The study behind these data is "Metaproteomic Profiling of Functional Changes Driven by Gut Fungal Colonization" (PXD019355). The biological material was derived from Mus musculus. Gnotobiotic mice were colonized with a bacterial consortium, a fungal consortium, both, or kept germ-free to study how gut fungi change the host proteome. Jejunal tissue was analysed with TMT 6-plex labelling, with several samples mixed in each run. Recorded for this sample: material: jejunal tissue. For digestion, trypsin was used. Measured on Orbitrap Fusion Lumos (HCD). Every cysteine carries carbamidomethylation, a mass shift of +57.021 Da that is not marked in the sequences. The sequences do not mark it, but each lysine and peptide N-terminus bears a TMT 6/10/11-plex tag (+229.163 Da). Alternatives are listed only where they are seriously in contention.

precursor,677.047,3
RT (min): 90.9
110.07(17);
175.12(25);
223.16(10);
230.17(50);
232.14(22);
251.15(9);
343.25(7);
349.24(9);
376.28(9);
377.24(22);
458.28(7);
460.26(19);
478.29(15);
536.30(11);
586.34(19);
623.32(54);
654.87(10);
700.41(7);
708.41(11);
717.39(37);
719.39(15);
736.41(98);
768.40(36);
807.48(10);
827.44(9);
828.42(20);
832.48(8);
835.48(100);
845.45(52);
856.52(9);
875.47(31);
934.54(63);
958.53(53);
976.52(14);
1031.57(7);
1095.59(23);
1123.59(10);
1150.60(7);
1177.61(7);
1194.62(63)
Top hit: TEYLVVHLQGSLVEGR
Confidence: 0.99
Runners-up: none found
Modifications: only the fixed ones
Monoisotopic mass: 2028.1207 Da
Bonds covered: 10 of 15
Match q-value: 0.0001
From protein: Aminopeptidase N (Anpep, P97449)
Order taken from the database: T1-E2, G10-E14
Peak assignments:
- immonium H, 110.07
- y1, 175.12
- internal HL-CO, 223.16
- intact tag, 230.17
- y2, 232.14
- internal HL, 251.15
- b2, 460.26
- b7++, 536.30
- b3, 623.32
- a4, 708.41
- y7, 717.39
- b4, 736.41
- a5, 807.48
- y8-H2O, 827.44
- y8-NH3, 828.42
- b5, 835.48
- y8, 845.45
- b6, 934.54
- y9, 958.53
- y10, 1095.59